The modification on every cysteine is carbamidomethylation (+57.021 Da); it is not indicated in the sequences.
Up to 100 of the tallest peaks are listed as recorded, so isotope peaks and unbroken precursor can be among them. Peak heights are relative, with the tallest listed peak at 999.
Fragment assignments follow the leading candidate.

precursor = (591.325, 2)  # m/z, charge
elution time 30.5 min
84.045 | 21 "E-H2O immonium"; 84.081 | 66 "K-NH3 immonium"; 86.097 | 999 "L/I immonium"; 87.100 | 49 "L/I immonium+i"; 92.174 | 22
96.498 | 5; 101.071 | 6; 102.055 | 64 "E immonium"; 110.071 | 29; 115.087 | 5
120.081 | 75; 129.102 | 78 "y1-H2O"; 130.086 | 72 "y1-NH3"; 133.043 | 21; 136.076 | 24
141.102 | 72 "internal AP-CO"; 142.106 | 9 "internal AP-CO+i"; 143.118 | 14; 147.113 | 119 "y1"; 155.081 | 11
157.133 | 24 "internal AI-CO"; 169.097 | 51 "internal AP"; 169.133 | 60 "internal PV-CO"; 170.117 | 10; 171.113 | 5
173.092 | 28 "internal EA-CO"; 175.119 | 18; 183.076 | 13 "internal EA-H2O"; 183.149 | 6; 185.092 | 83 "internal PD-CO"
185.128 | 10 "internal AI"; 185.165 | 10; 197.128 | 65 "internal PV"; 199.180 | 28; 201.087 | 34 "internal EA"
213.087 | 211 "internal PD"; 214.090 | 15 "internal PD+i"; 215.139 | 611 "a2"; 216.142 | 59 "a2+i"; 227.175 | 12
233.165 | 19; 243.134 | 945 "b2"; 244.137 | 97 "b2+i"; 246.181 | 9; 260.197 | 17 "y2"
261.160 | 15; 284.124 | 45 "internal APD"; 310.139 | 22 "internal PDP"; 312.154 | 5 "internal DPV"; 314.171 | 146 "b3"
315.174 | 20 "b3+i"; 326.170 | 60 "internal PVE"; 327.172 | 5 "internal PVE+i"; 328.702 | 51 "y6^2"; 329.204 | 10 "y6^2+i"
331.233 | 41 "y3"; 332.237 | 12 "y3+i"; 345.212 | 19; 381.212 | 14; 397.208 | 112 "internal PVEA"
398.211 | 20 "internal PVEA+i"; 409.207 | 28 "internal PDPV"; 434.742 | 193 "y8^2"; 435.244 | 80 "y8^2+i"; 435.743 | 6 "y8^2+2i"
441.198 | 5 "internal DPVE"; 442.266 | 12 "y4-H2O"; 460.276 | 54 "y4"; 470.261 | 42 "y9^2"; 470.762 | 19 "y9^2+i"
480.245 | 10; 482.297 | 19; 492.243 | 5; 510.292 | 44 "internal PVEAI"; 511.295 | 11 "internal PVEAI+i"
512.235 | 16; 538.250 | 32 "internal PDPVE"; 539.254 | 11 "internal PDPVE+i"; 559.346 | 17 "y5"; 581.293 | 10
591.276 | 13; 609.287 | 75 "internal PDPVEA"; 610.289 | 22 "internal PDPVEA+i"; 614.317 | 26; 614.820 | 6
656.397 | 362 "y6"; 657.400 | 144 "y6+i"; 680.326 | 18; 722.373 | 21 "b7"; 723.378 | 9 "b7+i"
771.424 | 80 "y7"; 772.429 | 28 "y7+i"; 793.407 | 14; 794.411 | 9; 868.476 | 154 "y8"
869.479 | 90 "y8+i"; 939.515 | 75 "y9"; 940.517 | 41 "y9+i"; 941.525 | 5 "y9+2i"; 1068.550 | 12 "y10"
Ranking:
1. IEAPDPVEAIK (prob. 0.99)
Modifications: none
Elemental formula: C53H88N12O18
Matched intensity: 92%
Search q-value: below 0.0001
Observed mass: 1180.635 Da

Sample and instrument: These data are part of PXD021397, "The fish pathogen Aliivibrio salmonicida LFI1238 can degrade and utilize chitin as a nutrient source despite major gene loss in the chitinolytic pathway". Species: Aliivibrio salmonicida LFI1238. Experimental condition: strain: LFI1238; medium: minimal medium with 1% beta-chitin as sole carbon source; time: mid-exponential phase. Protein cleavage by trypsin. Mass spectrometer Q Exactive, fragmentation HCD.